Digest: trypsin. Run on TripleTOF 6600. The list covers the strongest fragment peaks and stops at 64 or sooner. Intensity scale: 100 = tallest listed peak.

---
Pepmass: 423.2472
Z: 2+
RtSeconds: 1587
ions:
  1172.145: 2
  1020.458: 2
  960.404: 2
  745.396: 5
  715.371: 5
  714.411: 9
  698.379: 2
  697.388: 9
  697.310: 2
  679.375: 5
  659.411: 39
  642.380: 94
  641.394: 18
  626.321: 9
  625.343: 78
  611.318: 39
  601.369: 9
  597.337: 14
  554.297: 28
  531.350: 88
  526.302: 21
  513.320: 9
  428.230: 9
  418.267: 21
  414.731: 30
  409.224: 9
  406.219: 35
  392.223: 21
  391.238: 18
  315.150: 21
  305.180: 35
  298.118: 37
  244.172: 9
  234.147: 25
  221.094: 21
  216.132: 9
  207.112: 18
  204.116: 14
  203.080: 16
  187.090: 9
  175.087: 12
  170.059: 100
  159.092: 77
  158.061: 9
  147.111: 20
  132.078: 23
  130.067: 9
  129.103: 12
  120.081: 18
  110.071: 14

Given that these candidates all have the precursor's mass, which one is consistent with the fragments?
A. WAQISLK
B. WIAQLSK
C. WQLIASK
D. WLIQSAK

C.

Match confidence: 99%
Marked peaks: y1 147.111; y2 234.147; y3 305.180; y4 418.267; y5 531.350; y6 659.411; b2 315.150; b3 428.230; y1-H2O 129.103; y2-H2O 216.132; y6-H2O 641.394; y6-NH3 642.380; b2-NH3 298.118; parent-NH3++ 414.731; Imm-W 159.092